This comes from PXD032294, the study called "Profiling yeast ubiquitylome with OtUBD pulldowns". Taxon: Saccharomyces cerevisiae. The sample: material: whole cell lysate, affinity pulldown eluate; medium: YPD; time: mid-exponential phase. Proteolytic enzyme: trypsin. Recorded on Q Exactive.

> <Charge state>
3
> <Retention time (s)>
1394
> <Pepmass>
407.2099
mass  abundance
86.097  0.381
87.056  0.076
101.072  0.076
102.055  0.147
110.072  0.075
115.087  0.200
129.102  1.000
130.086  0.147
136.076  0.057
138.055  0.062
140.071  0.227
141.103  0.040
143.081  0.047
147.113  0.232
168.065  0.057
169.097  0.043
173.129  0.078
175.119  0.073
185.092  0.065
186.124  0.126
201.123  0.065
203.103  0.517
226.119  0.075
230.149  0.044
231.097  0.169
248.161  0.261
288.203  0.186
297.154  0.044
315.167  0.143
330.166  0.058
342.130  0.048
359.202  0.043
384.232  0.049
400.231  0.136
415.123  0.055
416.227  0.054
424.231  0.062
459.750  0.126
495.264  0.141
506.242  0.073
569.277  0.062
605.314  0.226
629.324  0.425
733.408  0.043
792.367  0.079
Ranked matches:
1. TEAANKVEETK, almost certain, 99%
PTMs: none; Calculated monoisotopic mass: 1218.6092 Da; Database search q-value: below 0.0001; From protein: Protein ZEO1 (ZEO1, Q08245); Taxon: Saccharomyces cerevisiae; Observed mass: 1218.608 Da; Residues the ladder does not order: T1-E2
Matched peaks: 87.056 -> imm(N), 102.055 -> imm(E), 129.102 -> y1-18, 130.086 -> y1-17, 147.113 -> y1, 203.103 -> a2, 230.149 -> y2-18, 231.097 -> b2, 248.161 -> y2, 424.231 -> y7^2+, 459.750 -> y8^2+, 495.264 -> y9^2+, 506.242 -> y4, 605.314 -> y5, 733.408 -> y6